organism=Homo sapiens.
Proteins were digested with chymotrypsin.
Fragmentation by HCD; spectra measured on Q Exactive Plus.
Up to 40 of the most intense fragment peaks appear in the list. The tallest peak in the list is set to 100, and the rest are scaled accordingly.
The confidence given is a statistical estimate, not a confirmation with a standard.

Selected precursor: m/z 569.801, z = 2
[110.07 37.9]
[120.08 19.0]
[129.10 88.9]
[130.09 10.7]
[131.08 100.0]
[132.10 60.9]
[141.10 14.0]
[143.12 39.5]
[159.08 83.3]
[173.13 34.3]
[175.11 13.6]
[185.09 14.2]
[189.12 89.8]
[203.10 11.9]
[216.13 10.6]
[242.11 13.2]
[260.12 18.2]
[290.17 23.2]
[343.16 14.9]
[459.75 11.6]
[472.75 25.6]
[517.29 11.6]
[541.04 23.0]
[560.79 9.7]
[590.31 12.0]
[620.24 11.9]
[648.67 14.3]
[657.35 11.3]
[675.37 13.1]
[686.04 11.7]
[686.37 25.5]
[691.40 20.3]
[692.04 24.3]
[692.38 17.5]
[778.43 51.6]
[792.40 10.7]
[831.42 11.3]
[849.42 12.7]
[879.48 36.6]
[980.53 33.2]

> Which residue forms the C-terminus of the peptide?
Leucine or isoleucine, L/I.

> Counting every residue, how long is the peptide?
Residues: 12.

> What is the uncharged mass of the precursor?
Computed: 1137.587 Da. Method: (m/z − 1.00728) × 2.

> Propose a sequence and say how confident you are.
SATTSKVSSTGL
Posterior probability: 99%

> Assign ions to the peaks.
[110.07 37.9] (unknown)
[120.08 19.0] (unknown)
[129.10 88.9] (unknown)
[130.09 10.7] (unknown)
[131.08 100.0] (a2)
[132.10 60.9] (y1)
[141.10 14.0] (unknown)
[143.12 39.5] (unknown)
[159.08 83.3] (b2)
[173.13 34.3] (unknown)
[175.11 13.6] (TT-CO internal)
[185.09 14.2] (TT-H2O internal)
[189.12 89.8] (y2)
[203.10 11.9] (TT internal)
[216.13 10.6] (SK internal)
[242.11 13.2] (b3-H2O)
[260.12 18.2] (b3)
[290.17 23.2] (y3)
[343.16 14.9] (b4-H2O)
[459.75 11.6] (unknown)
[472.75 25.6] (unknown)
[517.29 11.6] (unknown)
[541.04 23.0] (unknown)
[560.79 9.7] (unknown)
[590.31 12.0] (unknown)
[620.24 11.9] (unknown)
[648.67 14.3] (unknown)
[657.35 11.3] (b7-H2O)
[675.37 13.1] (b7)
[686.04 11.7] (unknown)
[686.37 25.5] (unknown)
[691.40 20.3] (y7)
[692.04 24.3] (unknown)
[692.38 17.5] (unknown)
[778.43 51.6] (y8)
[792.40 10.7] (unknown)
[831.42 11.3] (b9-H2O)
[849.42 12.7] (b9)
[879.48 36.6] (y9)
[980.53 33.2] (y10)

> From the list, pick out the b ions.
b2, b3, b7 and b9.

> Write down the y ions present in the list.
y1, y2, y3, y7, y8, y9 and y10.

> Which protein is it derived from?
Alpha-internexin (INA, Q16352), residues 433 to 444.